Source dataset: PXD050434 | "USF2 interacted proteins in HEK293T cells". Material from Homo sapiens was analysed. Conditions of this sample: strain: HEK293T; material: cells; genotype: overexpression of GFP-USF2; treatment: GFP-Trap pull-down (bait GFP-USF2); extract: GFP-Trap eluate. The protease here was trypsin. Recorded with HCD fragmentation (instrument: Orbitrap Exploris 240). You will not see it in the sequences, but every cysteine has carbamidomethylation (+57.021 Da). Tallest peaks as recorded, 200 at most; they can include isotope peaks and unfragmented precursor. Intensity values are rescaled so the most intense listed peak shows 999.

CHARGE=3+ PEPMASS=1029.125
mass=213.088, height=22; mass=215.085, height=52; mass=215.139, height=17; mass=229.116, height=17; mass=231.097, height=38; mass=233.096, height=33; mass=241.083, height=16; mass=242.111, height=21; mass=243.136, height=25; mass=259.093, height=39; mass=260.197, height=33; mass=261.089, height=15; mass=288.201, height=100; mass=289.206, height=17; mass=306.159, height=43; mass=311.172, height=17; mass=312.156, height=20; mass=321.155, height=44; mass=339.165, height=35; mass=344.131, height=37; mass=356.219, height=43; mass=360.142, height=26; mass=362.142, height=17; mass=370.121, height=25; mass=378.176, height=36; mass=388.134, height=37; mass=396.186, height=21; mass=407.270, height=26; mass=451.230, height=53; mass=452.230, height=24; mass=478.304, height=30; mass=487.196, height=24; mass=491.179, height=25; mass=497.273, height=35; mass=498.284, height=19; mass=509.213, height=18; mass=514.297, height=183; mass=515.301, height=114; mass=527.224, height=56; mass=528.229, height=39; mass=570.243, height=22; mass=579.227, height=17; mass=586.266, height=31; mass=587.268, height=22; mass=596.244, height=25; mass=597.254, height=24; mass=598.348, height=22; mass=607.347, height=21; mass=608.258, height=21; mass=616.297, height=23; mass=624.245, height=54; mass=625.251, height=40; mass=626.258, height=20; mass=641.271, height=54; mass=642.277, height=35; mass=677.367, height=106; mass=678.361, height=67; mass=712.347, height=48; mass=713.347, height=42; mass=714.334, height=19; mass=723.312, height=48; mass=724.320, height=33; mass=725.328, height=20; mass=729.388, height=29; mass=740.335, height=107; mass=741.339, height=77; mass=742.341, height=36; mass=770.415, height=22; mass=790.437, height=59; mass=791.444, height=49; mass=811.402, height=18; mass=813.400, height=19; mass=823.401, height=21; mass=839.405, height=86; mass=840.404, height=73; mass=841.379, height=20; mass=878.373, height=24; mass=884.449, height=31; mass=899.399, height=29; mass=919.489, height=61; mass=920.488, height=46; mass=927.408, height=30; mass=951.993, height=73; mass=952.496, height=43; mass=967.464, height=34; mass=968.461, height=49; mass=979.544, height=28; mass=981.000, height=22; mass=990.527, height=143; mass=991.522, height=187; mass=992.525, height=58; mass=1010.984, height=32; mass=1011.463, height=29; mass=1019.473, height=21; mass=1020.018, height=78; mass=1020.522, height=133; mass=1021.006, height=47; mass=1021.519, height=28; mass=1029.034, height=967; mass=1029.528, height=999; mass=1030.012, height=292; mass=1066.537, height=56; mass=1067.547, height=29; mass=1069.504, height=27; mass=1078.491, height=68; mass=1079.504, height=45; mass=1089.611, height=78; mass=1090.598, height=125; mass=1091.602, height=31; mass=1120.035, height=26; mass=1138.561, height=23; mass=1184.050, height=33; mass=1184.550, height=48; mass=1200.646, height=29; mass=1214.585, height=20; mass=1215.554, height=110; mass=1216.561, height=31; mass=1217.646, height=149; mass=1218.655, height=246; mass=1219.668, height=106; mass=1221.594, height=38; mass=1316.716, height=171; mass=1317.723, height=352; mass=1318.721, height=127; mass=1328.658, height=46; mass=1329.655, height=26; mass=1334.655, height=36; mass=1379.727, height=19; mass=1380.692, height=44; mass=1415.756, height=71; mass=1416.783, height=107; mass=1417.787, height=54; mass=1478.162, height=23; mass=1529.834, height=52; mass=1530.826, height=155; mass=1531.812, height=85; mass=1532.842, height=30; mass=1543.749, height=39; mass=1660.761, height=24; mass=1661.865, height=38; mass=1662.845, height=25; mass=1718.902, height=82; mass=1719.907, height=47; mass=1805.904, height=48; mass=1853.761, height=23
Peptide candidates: {"MTEEEVETVLAGHEDSNGCINYEAFLK": "good"}
Calculated mass: 3084.3692 Da; Matched intensity: 5%; Bonds covered: 13 of 26; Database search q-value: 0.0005; Species: Homo sapiens; Residues the ladder does not order: M1-T2, E5-V6, E7-V9, L10-A11, G12-N17, G18-I20, L26-K27
Peak annotations: b(2)-18 215.09; b(2) 233.10; y(2) 260.20; b(3)-18 344.13; b(3) 362.14; y(3) 407.27; y(4) 478.30; b(4) 491.18; y(5) 607.35; y(6) 770.42; y(7) 884.45; y(16)^2+ 927.41; y(18)^2+ 1019.47; y(21)^2+ 1184.05; y(21)^2+ isotope 1184.55; y(10) 1214.59; b(17)-18 1853.76